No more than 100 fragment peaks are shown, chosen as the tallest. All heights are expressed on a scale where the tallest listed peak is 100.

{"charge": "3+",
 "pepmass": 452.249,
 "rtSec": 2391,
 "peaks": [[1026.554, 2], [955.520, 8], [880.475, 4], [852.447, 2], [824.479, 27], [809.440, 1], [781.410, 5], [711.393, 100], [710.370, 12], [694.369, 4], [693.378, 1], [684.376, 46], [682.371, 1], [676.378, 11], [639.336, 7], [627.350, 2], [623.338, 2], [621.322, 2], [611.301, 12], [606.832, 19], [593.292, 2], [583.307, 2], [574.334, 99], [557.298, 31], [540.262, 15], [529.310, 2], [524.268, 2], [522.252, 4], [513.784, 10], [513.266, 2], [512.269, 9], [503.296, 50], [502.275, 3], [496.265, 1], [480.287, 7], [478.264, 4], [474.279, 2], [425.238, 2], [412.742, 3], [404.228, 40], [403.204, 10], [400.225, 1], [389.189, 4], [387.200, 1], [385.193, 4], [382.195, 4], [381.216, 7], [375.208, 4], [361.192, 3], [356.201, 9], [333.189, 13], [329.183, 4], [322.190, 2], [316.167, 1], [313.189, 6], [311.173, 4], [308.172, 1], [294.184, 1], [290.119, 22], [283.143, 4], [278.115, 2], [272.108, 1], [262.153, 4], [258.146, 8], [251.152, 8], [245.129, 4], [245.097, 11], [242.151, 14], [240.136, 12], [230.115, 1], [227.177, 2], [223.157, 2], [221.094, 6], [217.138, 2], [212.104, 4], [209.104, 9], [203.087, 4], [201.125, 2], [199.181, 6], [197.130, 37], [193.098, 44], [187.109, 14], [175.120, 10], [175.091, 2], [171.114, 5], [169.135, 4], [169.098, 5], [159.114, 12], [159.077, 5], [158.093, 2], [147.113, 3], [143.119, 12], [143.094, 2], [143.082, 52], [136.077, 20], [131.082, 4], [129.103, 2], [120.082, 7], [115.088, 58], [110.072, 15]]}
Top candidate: AAVSAMLHAVAASR
Conf.: 0.99
Modified residues: none; Elemental formula: C57H99N19O17S; Intensity explained: 70%; Backbone bonds with an ion: 12 of 13; Protein: Coiled-coil domain-containing protein 97 (CCDC97, Q96F63); Organism: Homo sapiens; Observed mass: 1353.725 Da; Stretches of unproven order: none
Peaks accounted for:
711.393 → y7
574.334 → y6
115.088 → a2
143.082 → b2
503.296 → y5
404.228 → y4
557.298 → y11++
824.479 → y8
290.119 → int. SAM
606.832 → y12++
110.072 → H immonium
242.151 → b3
187.109 → int. VS
333.189 → y3
159.114 → int. VS-CO
143.119 → int. AV-CO
240.136 → int. AVS-H2O
175.120 → y1
403.204 → int. SAML
513.784 → y10++
356.201 → y7++
209.104 → int. HA
258.146 → int. AVS
251.152 → int. LH
955.520 → y9
313.189 → int. AVAA
171.114 → int. AV
169.098 → int. VS-H2O
159.077 → int. SA
781.410 → b8
262.153 → y2
382.195 → int. MLH
212.104 → int. AAS-H2O
245.129 → y2-NH3
478.264 → y9++
389.189 → int. VSAM
311.173 → b4-H2O
329.183 → b4
694.369 → y7-NH3
131.082 → int. SA-CO
203.087 → int. AM
412.742 → y8++
158.093 → y1-NH3
175.091 → int. AM-CO
852.447 → b9
1026.554 → y10
322.190 → int. LHA
223.157 → int. LH-CO
316.167 → y3-NH3
400.225 → b5
308.172 → int. HAV
387.200 → y4-NH3
272.108 → int. SAM-H2O
693.378 → y7-H2O
230.115 → int. AAS

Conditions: Material from Homo sapiens was analysed. Spectra were acquired by HCD fragmentation.